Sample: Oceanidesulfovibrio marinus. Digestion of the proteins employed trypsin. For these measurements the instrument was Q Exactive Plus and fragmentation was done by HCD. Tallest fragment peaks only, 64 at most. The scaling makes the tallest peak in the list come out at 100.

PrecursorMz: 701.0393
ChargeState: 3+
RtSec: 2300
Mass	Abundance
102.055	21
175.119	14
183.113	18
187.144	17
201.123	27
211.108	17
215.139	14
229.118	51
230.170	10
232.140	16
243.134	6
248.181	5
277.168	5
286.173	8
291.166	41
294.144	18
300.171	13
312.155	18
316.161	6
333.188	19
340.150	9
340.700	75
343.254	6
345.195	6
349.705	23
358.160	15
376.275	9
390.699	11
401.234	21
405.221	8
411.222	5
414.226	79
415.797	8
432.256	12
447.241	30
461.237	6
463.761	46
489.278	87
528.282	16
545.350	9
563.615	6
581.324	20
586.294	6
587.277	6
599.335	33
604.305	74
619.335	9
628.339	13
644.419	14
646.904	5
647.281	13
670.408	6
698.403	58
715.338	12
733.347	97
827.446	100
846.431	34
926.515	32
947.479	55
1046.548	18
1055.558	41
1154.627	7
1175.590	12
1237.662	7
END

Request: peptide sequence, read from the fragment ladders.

Precursor neutral mass is 2100.096 Da (m/z 701.0393, charge state 3+).

From a start of water plus a proton (19.018), the y ions read from the C-terminal end:
y1 175.119: +156.101 = R
y2 232.140: +57.021 = G
y3 333.188: +101.048 = T
y4 432.256: +99.068 = V
y5 489.278: +57.022 = G
y6 604.305: +115.027 = perhaps D
y7 733.347: +129.042 = E
y8 846.431: +113.084 = L/I
y9 947.479: +101.048 = T
y10 1046.548: +99.069 = V
y11 1175.590: +129.042 = E
From the last y ion to the whole peptide (MH+): 925.51 = a gap of unknown composition

b ladder from the N-terminus, baseline proton = 1.007:
b2 401.234: +400.227 = a gap, perhaps G + N, after taking off the terminal +229.16
b4 599.335: +198.101 = a gap, perhaps P + T
b5 698.403: +99.068 = V
b6 827.446: +129.043 = E
b7 926.515: +99.069 = V
b8 1055.558: +129.043 = E
b9 1154.627: +99.069 = V

That gives <400.227><198.101>VEVEVTLE<115.027>GVTGR; these steps do not settle the rest. I and L are not distinguished.

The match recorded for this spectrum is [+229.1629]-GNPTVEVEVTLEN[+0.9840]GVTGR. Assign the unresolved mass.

The gap of 400.227 is [+229.1629]-GN, calculated 400.227.
The gap of 198.101 is PT, calculated 198.100.
The gap of 115.027 is N[+0.9840], calculated 115.027.
Its calculated mass is 2100.090 Da, and the precursor gives 2100.096.

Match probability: 99%
Assignments: 175.119 (y1) | 232.140 (y2) | 333.188 (y3) | 432.256 (y4) | 489.278 (y5) | 604.305 (y6) | 733.347 (y7) | 846.431 (y8) | 947.479 (y9) | 1046.548 (y10) | 1175.590 (y11) | 401.234 (b2) | 599.335 (b4) | 698.403 (b5) | 827.446 (b6) | 926.515 (b7) | 1055.558 (b8) | 1154.627 (b9) | 316.161 (y3-NH3) | 586.294 (y6-H2O) | 587.277 (y6-NH3) | 294.144 (y6-NH3 2+) | 715.338 (y7-H2O) | 581.324 (b4-H2O) | 1237.662 (b10-H2O) | 670.408 (a5) | 183.113 (int TV-H2O) | 187.144 (int TL-CO) | 201.123 (int TV) | 211.108 (int VE-H2O) | 215.139 (int TL) | 229.118 (int VE) | 243.134 (int LE) | 340.150 (int EVE-H2O) | 358.160 (int EVE) | 102.055 (immonium E) | 230.170 (cleaved tag)